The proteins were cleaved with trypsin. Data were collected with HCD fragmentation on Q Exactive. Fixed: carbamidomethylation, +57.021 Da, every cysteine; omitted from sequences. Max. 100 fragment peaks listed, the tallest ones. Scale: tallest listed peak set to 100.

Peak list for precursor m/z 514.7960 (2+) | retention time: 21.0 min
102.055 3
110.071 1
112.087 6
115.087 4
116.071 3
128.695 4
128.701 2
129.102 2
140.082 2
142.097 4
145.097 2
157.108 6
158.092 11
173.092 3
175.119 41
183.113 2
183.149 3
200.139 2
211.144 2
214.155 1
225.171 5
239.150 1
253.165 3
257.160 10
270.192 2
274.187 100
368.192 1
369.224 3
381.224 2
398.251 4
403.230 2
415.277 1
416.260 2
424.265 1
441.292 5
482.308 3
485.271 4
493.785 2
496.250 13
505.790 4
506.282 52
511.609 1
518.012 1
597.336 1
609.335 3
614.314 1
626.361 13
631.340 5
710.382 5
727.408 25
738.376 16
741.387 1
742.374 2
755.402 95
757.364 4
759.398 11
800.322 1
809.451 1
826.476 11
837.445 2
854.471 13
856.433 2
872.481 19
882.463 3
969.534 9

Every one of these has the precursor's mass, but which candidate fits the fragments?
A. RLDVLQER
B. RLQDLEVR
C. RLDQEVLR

B, peptide RLQDLEVR. The counts of b and y ions that match are 5 for A, 11 for B and 6 for C.

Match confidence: 99%
Fragment assignments: {"274.187": "y2", "755.402": "b6", "506.282": "parent-NH3++", "175.119": "y1", "727.408": "a6", "872.481": "y7", "738.376": "b6-NH3", "854.471": "b7", "626.361": "b5", "496.250": "b4-NH3", "759.398": "y6", "158.092": "y1-NH3", "826.476": "a7", "257.160": "y2-NH3", "157.108": "y1-H2O", "112.087": "Imm-R-NH3", "631.340": "y5", "505.790": "parent-H2O++", "398.251": "b3", "609.335": "b5-NH3", "253.165": "b2-NH3", "102.055": "Imm-E", "837.445": "b7-NH3", "742.374": "y6-NH3", "381.224": "b3-NH3", "270.192": "b2", "403.230": "y3", "741.387": "y6-H2O", "614.314": "y5-NH3"}